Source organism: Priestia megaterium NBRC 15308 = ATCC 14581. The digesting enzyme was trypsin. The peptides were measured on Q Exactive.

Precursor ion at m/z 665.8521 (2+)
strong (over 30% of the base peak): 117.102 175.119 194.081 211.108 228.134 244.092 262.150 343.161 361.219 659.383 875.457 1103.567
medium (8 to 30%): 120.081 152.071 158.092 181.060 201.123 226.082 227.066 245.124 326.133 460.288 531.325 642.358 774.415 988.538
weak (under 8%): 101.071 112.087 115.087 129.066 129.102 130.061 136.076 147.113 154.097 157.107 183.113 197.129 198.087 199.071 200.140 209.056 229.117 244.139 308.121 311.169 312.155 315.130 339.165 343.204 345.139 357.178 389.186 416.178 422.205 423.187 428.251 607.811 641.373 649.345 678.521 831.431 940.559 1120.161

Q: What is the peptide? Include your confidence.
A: VQDITDQAVVSR
Probability: 99%

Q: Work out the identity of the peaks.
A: b3 at 343.161, b2 at 228.134, y6 at 659.383, b2-NH3 at 211.108, internal-QD at 244.092, y8 at 875.457, y1 at 175.119, y10 at 1103.567, y2 at 262.150, y3 at 361.219, b3-NH3 at 326.133, y7 at 774.415, y5 at 531.325, y9 at 988.538, y6-NH3 at 642.358, internal-DI-CO at 201.123, y4 at 460.288, y1-NH3 at 158.092, y2-NH3 at 245.124, immonium Q at 101.071, internal-QDI at 357.178, internal-TDQA at 416.178, y6-H2O at 641.373, a2 at 200.140, y2-H2O at 244.139, immonium R-NH3 at 112.087, internal-DQA at 315.130, internal-DI at 229.117, internal-TDQ at 345.139, y1-H2O at 157.107